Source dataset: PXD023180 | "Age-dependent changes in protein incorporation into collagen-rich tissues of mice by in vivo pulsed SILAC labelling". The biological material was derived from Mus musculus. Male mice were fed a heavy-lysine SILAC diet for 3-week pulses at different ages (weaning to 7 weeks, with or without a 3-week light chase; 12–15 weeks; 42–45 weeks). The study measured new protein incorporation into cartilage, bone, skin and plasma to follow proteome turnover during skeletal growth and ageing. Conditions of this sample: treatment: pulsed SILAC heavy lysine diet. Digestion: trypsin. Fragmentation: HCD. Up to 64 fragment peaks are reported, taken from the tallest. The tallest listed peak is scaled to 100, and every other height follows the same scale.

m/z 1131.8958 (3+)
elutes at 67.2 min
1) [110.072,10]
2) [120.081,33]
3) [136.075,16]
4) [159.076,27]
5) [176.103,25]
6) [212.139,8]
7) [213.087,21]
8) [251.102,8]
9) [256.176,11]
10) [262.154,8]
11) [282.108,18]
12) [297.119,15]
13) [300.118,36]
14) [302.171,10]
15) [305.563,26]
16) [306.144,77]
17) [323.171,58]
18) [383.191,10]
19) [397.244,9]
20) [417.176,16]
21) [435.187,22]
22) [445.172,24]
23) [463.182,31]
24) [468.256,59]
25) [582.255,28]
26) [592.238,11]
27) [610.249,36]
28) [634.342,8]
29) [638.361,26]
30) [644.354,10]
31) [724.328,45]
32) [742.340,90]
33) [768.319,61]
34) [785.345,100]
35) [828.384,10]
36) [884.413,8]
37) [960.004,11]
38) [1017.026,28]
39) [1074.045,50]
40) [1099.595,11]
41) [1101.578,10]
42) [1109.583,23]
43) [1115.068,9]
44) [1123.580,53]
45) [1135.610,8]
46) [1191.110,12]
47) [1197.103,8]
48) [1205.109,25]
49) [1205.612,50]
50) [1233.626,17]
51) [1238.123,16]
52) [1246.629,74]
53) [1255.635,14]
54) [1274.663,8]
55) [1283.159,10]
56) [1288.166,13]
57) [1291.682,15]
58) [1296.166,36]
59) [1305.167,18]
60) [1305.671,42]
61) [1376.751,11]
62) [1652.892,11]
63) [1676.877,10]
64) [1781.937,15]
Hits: {"RVPDGLPSALEQLYLEHNNVYTVPDSYFR[Deamidated]": 0.90}
Mass error: -0.6 ppm
Cleavages seen: 16 of 28
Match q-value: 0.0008
Source protein: Fibromodulin (Fmod, P50608)
Species: Mus musculus
Residues the ladder does not order: R1-V2, P3-D4, G5-L6, P7-E11, Q12-L13, Y14-L15, P24-Y27
Peak assignments:
imm. H: 110.072
b2-17^2+: 120.081
imm. Y: 136.075
y1-17: 159.076
y1: 176.103
int PD: 213.087
int SY: 251.102
b2: 256.176
int PDS-18: 282.108
int PDS: 300.118
y2-17: 306.144
y2: 323.171
int PDGL: 383.191
int PDSY: 463.182
b4: 468.256
int PDSYF: 610.249
b6: 638.361
y6-17: 768.319
y6: 785.345
y7: 884.413
b17^2+: 960.004
b18^2+: 1017.026
b19^2+: 1074.045
b20-17^2+: 1115.068
b20^2+: 1123.580
b11: 1135.610
b21^2+: 1205.109
b21^2+ 13C: 1205.612
b12-17: 1246.629
b22^2+: 1255.635
b23-18^2+: 1296.166
b23^2+: 1305.167
b23^2+ 13C: 1305.671
b13: 1376.751
b15: 1652.892
b16: 1781.937